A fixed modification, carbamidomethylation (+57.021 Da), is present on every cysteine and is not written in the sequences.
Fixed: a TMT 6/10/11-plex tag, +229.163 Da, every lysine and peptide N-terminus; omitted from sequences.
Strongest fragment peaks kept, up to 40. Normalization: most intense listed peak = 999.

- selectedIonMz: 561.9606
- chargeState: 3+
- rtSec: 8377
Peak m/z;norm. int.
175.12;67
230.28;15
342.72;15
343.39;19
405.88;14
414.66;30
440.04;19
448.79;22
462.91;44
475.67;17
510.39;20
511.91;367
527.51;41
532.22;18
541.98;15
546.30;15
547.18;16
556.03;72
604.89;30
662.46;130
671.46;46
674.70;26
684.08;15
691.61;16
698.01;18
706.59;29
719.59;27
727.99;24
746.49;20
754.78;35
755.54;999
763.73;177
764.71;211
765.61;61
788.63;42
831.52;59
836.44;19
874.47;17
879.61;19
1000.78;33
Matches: none found
Precursor neutral mass: 1682.860 Da

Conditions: Sample source (organism): Mus musculus. Proteolysis was carried out with trypsin. Instrument: Orbitrap Fusion (fragmentation by CID). Fragments were measured at unit resolution, so match them within 0.5 m/z.